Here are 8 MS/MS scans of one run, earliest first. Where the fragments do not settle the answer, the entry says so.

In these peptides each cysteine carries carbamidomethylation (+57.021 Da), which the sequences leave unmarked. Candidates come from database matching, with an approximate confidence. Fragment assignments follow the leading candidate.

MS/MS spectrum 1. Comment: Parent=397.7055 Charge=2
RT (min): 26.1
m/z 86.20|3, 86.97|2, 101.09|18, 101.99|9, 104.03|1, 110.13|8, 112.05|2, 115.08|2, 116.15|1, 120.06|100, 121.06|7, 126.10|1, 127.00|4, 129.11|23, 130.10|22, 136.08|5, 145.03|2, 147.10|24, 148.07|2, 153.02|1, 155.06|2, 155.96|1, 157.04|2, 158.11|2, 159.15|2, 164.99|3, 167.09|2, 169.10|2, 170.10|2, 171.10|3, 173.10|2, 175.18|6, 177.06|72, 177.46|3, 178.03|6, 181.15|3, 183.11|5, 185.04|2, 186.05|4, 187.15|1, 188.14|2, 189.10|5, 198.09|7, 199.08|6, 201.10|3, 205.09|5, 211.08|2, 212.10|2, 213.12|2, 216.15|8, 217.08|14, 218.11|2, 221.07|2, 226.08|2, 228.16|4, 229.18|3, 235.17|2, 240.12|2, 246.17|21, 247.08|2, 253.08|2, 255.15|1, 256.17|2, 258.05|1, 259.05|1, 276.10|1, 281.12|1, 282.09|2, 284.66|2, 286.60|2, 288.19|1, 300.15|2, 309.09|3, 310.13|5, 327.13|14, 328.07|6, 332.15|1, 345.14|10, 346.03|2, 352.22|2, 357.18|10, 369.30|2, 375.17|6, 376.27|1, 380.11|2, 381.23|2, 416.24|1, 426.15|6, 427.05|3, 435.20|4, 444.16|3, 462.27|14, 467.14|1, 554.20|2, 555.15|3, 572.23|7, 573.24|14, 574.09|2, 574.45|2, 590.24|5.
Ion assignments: 147.10 is y1 +K | 246.17 is y2 +V | 375.17 is y3 +E | 462.27 is y4 +S | 590.24 is y5 +Q | 205.09 is b2 +GF | 129.11 is y1-H2O | 228.16 is y2-H2O | 357.18 is y3-H2O | 573.24 is y5-NH3 | 177.06 is a2 | 120.06 is F immonium | 376.27 is y3 M+1 | 574.09 is y5-NH3 M+1
Leading candidate: GFQSEVK
ID confidence: 0.95
Modifications: none
Calculated monoisotopic mass: 793.3970 Da
Mass error: -0.7 ppm

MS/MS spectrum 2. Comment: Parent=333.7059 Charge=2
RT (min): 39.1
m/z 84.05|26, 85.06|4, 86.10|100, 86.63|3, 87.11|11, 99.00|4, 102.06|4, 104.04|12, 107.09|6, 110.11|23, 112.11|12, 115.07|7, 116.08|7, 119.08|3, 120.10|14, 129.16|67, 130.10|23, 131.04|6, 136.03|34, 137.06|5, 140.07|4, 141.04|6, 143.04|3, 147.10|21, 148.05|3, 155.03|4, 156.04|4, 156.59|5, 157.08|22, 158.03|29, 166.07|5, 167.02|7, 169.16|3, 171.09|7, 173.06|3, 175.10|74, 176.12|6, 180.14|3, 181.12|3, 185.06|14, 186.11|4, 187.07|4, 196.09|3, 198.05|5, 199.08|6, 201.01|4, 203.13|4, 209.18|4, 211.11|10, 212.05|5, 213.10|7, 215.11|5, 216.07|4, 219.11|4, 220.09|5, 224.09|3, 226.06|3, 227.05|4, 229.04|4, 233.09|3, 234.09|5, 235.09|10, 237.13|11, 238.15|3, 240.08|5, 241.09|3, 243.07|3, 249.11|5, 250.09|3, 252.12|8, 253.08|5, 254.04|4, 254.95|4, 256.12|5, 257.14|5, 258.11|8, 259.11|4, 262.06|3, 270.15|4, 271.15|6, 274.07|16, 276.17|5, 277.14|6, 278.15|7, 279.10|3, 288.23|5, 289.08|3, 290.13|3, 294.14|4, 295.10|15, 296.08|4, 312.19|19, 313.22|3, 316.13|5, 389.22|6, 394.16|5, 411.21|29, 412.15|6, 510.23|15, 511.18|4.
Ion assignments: none made
Leading candidate: unknown

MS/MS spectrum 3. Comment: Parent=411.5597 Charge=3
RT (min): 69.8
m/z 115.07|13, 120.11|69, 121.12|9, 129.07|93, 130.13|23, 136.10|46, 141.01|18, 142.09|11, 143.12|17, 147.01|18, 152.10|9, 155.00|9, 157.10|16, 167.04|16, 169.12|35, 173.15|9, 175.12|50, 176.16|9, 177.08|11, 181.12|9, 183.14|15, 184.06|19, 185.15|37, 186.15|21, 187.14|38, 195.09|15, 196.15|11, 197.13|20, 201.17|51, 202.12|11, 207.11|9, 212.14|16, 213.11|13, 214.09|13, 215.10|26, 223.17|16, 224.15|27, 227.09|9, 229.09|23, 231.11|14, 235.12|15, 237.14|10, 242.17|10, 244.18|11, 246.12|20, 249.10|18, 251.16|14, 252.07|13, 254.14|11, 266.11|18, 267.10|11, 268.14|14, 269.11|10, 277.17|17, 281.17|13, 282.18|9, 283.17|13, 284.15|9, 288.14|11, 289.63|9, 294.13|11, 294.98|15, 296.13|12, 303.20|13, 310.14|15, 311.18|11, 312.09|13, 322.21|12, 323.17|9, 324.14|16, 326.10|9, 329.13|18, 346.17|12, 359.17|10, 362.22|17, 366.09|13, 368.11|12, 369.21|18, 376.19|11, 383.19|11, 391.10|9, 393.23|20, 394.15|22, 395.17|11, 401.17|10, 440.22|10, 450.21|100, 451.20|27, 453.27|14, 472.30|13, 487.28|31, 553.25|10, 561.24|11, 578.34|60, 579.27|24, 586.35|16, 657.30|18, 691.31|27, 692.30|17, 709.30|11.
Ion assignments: none made
Leading candidate: no reliable match

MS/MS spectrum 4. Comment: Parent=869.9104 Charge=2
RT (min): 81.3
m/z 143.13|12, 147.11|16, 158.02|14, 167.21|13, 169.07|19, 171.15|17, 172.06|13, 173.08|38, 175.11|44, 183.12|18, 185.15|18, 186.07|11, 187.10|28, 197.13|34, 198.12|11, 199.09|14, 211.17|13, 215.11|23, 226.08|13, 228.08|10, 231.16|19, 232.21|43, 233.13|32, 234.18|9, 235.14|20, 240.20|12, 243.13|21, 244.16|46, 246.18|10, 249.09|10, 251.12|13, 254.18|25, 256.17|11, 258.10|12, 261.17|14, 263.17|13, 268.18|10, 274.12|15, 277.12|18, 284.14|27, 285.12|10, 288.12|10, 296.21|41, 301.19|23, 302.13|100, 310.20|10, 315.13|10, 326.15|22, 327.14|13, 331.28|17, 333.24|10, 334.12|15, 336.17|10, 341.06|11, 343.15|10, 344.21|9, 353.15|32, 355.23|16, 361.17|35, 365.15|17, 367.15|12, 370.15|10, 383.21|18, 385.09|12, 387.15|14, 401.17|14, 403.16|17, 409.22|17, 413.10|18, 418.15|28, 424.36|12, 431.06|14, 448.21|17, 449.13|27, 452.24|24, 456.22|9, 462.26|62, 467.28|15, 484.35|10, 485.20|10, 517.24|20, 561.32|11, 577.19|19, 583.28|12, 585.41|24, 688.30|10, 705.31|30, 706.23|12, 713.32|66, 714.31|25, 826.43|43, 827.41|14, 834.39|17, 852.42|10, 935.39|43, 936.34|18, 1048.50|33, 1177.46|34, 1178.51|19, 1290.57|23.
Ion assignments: none made
Leading candidate: none found

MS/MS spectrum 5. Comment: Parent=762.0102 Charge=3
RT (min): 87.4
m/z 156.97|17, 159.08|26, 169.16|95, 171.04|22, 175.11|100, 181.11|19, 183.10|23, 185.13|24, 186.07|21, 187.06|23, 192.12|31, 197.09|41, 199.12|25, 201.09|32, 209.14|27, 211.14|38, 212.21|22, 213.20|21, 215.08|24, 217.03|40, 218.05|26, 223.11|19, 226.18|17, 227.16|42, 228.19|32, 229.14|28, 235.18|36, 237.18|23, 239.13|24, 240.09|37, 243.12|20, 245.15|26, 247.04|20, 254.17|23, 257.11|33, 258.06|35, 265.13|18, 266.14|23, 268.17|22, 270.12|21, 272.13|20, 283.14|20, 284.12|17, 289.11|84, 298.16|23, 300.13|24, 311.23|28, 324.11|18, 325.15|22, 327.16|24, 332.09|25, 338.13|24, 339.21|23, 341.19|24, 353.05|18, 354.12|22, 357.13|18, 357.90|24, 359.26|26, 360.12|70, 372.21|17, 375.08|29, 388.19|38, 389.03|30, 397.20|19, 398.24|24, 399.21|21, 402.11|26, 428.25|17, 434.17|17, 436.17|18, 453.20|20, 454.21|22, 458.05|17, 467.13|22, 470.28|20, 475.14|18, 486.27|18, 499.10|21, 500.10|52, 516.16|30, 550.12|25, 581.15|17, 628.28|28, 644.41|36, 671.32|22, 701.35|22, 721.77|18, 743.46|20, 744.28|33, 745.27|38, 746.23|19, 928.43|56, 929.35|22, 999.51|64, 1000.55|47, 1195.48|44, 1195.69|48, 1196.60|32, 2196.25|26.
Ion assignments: none made
Leading candidate: no confident match

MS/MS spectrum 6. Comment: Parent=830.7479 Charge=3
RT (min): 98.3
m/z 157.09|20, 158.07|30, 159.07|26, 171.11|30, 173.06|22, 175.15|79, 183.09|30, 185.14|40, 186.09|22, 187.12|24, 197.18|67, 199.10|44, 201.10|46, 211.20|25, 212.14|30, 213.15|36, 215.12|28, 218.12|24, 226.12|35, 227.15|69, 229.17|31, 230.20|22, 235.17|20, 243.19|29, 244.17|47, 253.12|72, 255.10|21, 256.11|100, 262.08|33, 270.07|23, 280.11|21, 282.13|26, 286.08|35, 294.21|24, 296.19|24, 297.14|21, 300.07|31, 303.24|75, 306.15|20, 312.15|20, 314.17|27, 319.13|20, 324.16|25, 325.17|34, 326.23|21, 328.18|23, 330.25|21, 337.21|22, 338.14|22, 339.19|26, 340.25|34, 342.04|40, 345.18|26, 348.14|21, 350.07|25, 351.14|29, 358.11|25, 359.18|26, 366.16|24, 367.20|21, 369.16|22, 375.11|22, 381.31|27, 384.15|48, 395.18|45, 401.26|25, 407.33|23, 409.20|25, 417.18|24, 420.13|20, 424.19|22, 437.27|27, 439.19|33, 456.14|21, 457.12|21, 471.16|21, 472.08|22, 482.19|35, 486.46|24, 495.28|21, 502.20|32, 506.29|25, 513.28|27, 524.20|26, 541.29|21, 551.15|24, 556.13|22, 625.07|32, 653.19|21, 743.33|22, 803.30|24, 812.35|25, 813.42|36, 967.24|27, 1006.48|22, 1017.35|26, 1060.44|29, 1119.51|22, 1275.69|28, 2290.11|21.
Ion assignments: none made
Leading candidate: unidentified

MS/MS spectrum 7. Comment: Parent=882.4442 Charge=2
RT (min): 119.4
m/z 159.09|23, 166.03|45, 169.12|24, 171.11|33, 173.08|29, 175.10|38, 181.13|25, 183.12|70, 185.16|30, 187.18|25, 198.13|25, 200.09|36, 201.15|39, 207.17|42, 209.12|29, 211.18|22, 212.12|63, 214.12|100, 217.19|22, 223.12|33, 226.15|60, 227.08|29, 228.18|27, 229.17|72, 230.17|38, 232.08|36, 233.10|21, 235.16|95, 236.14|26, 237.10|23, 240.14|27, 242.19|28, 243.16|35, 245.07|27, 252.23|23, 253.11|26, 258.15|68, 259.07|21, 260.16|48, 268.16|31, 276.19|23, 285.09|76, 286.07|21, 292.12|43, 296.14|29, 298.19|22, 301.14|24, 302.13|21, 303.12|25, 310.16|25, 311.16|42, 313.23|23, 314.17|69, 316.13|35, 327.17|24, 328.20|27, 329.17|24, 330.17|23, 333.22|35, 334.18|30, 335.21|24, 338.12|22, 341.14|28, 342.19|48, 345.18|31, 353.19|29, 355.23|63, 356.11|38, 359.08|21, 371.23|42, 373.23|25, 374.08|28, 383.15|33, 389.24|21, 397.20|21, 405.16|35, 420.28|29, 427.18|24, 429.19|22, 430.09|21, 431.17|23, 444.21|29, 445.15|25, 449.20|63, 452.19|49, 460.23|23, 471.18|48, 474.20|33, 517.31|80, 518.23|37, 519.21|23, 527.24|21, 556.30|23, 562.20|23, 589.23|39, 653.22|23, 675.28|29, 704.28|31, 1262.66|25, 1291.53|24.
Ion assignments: 260.16 is y2 +LK | 389.24 is y3 +E | 460.23 is y4 +A | 589.23 is y5 +E | 704.28 is y6 +D | 1262.66 is y11 | 232.08 is b3 +SGS | 303.12 is b4 +A | 374.08 is b5 +A | 242.19 is y2-H2O | 214.12 is b3-H2O | 285.09 is b4-H2O
Leading candidate: SGSAAQGFQLLDEAELK
ID confidence: 0.90
Modifications: none
Calculated monoisotopic mass: 1762.8737 Da
Mass error: +0.1 ppm

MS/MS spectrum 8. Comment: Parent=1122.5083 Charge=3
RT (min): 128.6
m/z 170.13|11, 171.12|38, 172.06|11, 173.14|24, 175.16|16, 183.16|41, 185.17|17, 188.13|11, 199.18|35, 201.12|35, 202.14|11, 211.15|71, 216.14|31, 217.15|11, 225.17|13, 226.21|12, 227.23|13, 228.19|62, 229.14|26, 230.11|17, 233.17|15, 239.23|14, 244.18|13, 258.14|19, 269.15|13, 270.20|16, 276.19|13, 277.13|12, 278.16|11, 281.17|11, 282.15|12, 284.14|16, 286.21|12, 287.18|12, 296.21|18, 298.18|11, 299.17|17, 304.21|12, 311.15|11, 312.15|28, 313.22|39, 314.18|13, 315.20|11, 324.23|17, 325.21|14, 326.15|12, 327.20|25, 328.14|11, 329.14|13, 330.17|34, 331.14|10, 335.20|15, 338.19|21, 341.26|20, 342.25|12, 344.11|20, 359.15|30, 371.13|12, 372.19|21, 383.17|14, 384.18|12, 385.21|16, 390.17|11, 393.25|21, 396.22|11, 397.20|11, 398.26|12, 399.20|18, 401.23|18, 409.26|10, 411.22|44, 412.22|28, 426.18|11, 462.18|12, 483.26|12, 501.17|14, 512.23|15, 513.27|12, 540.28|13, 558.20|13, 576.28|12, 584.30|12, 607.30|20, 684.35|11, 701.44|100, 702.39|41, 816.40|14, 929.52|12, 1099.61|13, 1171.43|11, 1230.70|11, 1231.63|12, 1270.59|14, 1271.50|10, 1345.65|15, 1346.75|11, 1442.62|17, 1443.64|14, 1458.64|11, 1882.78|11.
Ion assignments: none made
Leading candidate: unidentified

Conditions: Taxonomy: Escherichia coli. Digested with trypsin. Measured on Orbitrap Fusion Lumos. Fragments were measured at unit resolution, so match them within 0.5 m/z.